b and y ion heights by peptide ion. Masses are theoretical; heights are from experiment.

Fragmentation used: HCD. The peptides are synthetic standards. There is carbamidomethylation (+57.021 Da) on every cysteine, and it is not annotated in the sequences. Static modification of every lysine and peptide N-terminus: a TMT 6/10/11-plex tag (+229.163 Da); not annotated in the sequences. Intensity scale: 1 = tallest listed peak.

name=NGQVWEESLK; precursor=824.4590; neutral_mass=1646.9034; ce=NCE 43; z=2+
#m/e;Height;assignment
1159.558;0.030;b8
1119.625;0.020;y7
1072.526;0.050;b7
1020.556;0.070;y6
943.484;0.090;b6
834.477;0.070;y5
814.441;0.110;b5
705.434;0.110;y4
628.362;0.340;b4
576.392;0.190;y3
529.293;1.000;b3
489.360;0.140;y2
401.235;0.370;b2
376.276;0.460;y1
344.213;0.380;b1

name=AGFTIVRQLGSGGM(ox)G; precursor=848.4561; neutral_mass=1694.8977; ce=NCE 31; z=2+
#m/e;Height;assignment
1416.816;0.070;b12
1395.705;0.290;y14
1272.763;0.080;b10
1215.741;0.150;b9
1191.615;0.230;y12
1102.657;0.080;b8
1090.567;0.090;y11
977.483;0.090;y10
974.598;0.170;b7
878.415;0.190;y9
818.497;0.620;b6
810.940;0.760;b14(2+)
737.422;0.660;b13(2+)
719.429;0.650;b5
708.912;0.430;b12(2+)
680.401;0.340;b11(2+)
636.885;0.330;b10(2+)
608.374;0.440;b9(2+)
606.345;0.510;b4
594.255;0.140;y7
551.832;0.220;b8(2+)
505.297;0.570;b3
487.803;0.310;b7(2+)
481.171;0.300;y6
424.150;0.140;y5
358.229;0.440;b2
337.118;0.130;y4
301.207;1.000;b1
280.096;0.120;y3
223.075;0.200;y2

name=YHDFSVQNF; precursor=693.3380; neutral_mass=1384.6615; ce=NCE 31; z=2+
#m/e;Height;assignment
1220.590;0.022;b8
1106.547;0.435;b7
978.488;0.826;b6
879.420;0.935;b5
792.388;0.478;b4
645.319;0.576;b3
610.799;0.130;b8(2+)
553.777;0.435;b7(2+)
530.292;0.163;b2
489.748;0.207;b6(2+)
440.214;1.000;b5(2+)
408.188;0.065;y3
396.698;0.391;b4(2+)
393.234;0.087;b1
280.129;0.185;y2
166.086;0.152;y1

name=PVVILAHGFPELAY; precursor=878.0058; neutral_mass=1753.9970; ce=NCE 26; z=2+
#m/e;Height;assignment
1163.714;0.200;b9
1016.645;0.050;b8
1004.484;0.010;y9
959.624;0.090;b7
933.446;0.040;y8
822.565;0.130;b6
796.388;0.020;y7
787.469;1.000;b13(2+)
751.950;0.760;b12(2+)
751.528;0.050;b5
739.366;0.030;y6
695.408;0.420;b11(2+)
638.444;0.050;b4
630.887;0.040;b10(2+)
592.298;0.460;y5
582.361;0.450;b9(2+)
525.360;0.040;b3
508.826;0.150;b8(2+)
480.316;0.030;b7(2+)
426.291;0.020;b2
366.202;0.020;y3

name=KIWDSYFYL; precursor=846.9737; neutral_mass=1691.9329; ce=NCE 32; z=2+
#m/e;Height;assignment
1398.782;0.070;b7
1251.714;0.090;b6
1088.651;0.060;b5
1001.618;0.060;b4
886.591;0.020;b3
781.426;0.360;b8(2+)
700.512;0.030;b2
699.895;1.000;b7(2+)
626.361;0.820;b6(2+)
587.428;0.060;b1
544.829;0.320;b5(2+)
501.313;0.520;b4(2+)
295.165;0.160;y2

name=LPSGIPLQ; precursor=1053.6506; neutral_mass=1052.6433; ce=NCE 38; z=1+
#m/e;Height;assignment
794.497;0.070;b6
711.404;0.200;y7
614.351;0.020;y6
584.361;0.210;b4
527.339;0.230;b3
470.297;0.100;y4
440.307;0.090;b2
357.213;0.020;y3
343.254;1.000;b1
260.160;0.130;y2

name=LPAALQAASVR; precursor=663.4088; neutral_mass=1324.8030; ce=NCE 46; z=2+
#m/e;Height;assignment
983.563;0.600;y10
894.561;0.040;b7
886.510;0.160;y9
823.524;0.090;b6
815.473;0.120;y8
744.436;0.110;y7
695.465;0.300;b5
631.352;0.140;y6
582.381;1.000;b4
511.344;0.370;b3
503.294;0.180;y5
440.307;0.060;b2
432.257;0.150;y4
361.219;0.120;y3
343.254;0.940;b1
274.187;0.140;y2
175.119;1.000;y1

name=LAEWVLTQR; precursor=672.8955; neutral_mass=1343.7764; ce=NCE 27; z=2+
#m/e;Height;assignment
1170.672;0.250;b8
1042.613;0.370;b7
1002.537;1.000;y8
941.566;0.860;b6
931.500;0.390;y7
828.482;0.770;b5
802.457;0.740;y6
729.413;0.420;b4
616.378;0.230;y5
543.334;0.750;b3
517.309;0.210;y4
414.291;0.370;b2
404.225;0.180;y3
343.254;0.930;b1
303.178;0.090;y2
175.119;0.620;y1

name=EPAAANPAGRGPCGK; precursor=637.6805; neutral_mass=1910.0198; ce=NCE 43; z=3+
#m/e;Height;assignment
1384.732;0.010;y12
1313.695;0.020;y11
1242.657;0.040;y10
1128.615;0.080;y9
1031.562;0.020;y8
1008.531;0.020;b9
960.525;0.020;y7
951.510;0.010;b8
783.420;0.290;b6
776.914;0.770;y14(2+)
747.402;0.310;y5
728.388;0.080;y13(2+)
692.870;0.100;y12(2+)
690.381;0.160;y4
669.377;0.220;b5
657.351;0.070;y11(2+)
621.832;0.060;y10(2+)
611.331;0.010;b11(2+)
598.340;0.270;b4
593.328;0.100;y3
582.820;0.060;b10(2+)
564.811;0.180;y9(2+)
527.303;0.160;b3
480.766;0.020;y7(2+)
456.266;0.060;b2
452.255;0.010;y6(2+)
433.297;0.170;y2
376.276;0.080;y1
374.205;0.030;y5(2+)
359.213;1.000;b1
345.694;0.060;y4(2+)
297.168;0.010;y3(2+)

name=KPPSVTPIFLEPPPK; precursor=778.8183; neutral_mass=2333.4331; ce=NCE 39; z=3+
#m/e;Height;assignment
1425.887;0.010;b9
1278.819;0.020;b8
1068.682;0.140;b6
1056.629;0.010;y7
967.634;0.070;b5
909.561;0.020;y6
868.566;0.040;b4
834.510;0.020;b11(2+)
796.477;0.040;y5
769.989;0.040;b10(2+)
713.447;0.280;b9(2+)
684.481;0.030;b2
667.434;0.970;y4
639.913;0.770;b8(2+)
587.428;0.630;b1
583.371;0.130;b7(2+)
570.381;0.890;y3
534.845;1.000;b6(2+)
484.321;0.280;b5(2+)
473.328;0.880;y2
434.786;0.200;b4(2+)
376.276;0.540;y1
342.744;0.020;b2(2+)
334.221;0.270;y4(2+)
294.218;0.030;b1(2+)
285.694;0.520;y3(2+)
237.168;0.100;y2(2+)

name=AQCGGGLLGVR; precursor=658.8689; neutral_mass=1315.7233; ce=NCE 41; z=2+
#m/e;Height;assignment
1043.551;0.210;b9
1016.531;0.220;y10
986.529;0.120;b8
888.472;0.250;y9
873.445;0.580;b7
760.361;1.000;b6
728.441;0.210;y8
703.339;0.140;b5
671.420;0.070;y7
646.318;0.080;b4
614.398;0.050;y6
589.297;0.100;b3
557.377;0.050;y5
444.293;0.100;y4
429.266;0.280;b2
331.209;0.150;y3
301.207;0.460;b1
274.187;0.040;y2
175.119;0.930;y1